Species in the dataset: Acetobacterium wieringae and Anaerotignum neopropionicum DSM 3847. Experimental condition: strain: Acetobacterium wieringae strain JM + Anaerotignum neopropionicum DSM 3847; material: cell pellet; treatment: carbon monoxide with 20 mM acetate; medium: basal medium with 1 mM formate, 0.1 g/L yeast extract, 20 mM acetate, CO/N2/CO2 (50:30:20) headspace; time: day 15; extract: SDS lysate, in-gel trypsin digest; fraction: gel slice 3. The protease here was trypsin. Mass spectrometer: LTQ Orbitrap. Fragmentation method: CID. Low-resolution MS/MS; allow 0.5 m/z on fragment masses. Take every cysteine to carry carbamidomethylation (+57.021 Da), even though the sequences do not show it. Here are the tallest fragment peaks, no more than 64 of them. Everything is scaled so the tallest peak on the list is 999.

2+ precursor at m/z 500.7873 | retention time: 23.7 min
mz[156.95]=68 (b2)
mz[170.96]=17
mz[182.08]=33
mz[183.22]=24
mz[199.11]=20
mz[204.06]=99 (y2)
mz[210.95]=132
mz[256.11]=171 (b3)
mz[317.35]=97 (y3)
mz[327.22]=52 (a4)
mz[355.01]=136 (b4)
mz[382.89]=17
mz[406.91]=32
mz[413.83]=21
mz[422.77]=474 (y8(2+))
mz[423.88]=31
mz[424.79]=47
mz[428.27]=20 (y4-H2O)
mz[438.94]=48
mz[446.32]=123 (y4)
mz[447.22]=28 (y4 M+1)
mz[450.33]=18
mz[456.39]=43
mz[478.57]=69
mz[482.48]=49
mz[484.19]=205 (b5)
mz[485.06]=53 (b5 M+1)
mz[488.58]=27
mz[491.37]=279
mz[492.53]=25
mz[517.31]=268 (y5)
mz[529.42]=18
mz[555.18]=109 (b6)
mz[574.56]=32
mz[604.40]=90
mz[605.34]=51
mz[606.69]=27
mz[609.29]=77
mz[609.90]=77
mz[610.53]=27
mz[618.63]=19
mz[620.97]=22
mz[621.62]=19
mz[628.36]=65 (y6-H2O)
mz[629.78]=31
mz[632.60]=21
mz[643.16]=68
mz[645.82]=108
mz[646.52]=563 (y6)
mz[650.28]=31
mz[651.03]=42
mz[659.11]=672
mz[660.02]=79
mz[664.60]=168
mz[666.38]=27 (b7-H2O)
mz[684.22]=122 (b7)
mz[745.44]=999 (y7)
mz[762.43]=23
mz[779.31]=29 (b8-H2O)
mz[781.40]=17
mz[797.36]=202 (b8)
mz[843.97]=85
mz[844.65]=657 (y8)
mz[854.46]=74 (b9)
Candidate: GVVVEAELGK (0.99)
Mods: none
Monoisotopic mass: 999.5601 Da
Precursor mass error: -0.0 ppm
Matched intensity: 63%
Cleavages seen: 8 of 9
Measured neutral mass: 999.560 Da